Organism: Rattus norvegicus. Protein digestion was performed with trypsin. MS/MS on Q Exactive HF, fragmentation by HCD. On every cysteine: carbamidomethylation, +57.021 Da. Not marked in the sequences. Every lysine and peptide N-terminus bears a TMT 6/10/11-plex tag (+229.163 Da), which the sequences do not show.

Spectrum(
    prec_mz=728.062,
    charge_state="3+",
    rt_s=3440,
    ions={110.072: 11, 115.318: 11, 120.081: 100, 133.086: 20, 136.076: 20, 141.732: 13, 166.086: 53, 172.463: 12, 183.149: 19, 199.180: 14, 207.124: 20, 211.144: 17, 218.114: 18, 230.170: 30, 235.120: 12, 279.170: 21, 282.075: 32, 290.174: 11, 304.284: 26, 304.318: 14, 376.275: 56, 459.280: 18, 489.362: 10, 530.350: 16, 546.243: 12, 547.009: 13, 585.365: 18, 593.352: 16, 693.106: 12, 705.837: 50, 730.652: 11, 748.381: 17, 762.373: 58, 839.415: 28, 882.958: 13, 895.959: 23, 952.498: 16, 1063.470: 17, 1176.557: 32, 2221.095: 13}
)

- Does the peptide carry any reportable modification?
  No reportable modification.

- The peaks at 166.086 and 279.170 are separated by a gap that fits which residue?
  The spacing comes out at 113.084. That corresponds to leucine or isoleucine (L/I), residue mass 113.084.

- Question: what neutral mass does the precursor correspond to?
  2181.164 Da, i.e. (m/z − 1.00728) × 3.

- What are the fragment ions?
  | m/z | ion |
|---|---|
| 166.086 | y1 +F |
| 279.170 | y2 +L |
| 459.280 | b2 +TQ |
| 1063.470 | b7 |
| 1176.557 | b8 +L |
| 705.837 | b10²⁺ +PH |
| 762.373 | b11²⁺ +L |
| 839.415 | b13²⁺ +PG |
| 895.959 | b14²⁺ +L |
| 952.498 | b15²⁺ +L |
| 183.149 | internal-LP-CO |
| 207.124 | internal-PH-CO |
| 211.144 | internal-LP |
| 235.120 | internal-PH |
| 110.072 | immonium H |
| 120.081 | immonium F |
| 230.170 | whole tag |

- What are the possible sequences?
  TQPMTCDLPHLPGLLLF
P(correct): 99%

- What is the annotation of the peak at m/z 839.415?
  Ion: b13²⁺. m/z: 839.415. Corresponds to the first 13 residues (TQPMTCDLPHLPG), charge 2+.

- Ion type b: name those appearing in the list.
  b2, b7, b8, b10, b11, b13, b14 and b15.

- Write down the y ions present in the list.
  y1 and y2.